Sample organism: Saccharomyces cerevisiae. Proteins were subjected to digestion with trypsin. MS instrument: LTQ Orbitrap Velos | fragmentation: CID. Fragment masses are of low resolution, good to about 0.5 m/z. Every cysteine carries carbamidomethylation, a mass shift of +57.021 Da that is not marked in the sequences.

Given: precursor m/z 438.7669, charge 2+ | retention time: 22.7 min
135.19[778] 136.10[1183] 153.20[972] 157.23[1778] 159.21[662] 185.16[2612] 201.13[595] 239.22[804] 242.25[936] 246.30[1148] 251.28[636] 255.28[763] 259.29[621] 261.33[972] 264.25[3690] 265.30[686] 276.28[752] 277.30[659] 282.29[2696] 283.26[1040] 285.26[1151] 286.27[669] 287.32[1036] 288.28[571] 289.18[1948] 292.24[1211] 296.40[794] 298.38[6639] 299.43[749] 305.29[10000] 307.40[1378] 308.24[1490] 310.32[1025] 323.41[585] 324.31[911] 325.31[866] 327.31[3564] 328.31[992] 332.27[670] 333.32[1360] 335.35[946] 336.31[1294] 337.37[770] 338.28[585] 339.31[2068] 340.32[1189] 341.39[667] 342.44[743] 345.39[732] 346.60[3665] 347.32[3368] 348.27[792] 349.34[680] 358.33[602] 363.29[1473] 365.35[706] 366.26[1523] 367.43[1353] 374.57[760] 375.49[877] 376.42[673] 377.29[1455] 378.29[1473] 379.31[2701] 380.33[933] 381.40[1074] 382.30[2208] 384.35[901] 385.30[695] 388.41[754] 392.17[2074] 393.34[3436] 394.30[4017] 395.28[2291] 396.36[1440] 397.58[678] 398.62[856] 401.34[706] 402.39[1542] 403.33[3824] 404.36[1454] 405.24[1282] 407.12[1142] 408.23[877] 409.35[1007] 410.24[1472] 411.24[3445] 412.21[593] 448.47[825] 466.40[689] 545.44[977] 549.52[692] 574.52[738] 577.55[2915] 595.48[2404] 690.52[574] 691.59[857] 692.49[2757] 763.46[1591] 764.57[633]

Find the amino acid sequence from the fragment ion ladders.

Precursor neutral mass is 875.519 Da (m/z 438.7669, charge state 2+).

The y ions, taken from the C-terminus, build up from water plus a proton (19.018):
y(n) 153.20: +134.18 = a stretch that the mass alone does not identify
y(n) 282.29: +129.09 = E
y(n) 411.24: +128.95 = E
y(n) 545.44: +134.20 = a stretch that the mass alone does not identify
y(n) 692.49: +147.05 = F
y(n) 763.46: +70.97 = A
Subtract the last y ion from the whole peptide (MH+): 113.07 = L/I

Series: b; read from: N-terminus; start: a proton (1.007):
b2 185.16: +184.15 = possibly A + L/I, or P + S
b3 332.27: +147.11 = F
b(n) 466.40: +134.13 = a stretch that the mass alone does not identify
b(n) 595.48: +129.08 = E
Subtracting water and the last b ion from MH+: 263.04 = a stretch that the mass alone does not identify

From these steps alone: LAF[gap 134.13]EE[gap 134.18]. Each L may be isoleucine.

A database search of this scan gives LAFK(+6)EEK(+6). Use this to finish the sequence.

134.13 Da is K(+6), whose residues add up to 134.115.
134.18 Da is K(+6), whose residues add up to 134.115.
Whole peptide: calculated 875.516 Da, measured 875.519.

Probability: 99%
Marked peaks:
y1-18	135.19
y1	153.20
a2	157.23
b2	185.16
y2-18 or y4-18^2+	264.25
y2	282.29
b5^2+	298.38
b3	332.27
y5^2+	346.60
y6^2+	382.30
y3	411.24
y3 isotope	412.21
b4	466.40
y4	545.44
b5	595.48
y5	692.49
y6	763.46
y6 isotope	764.57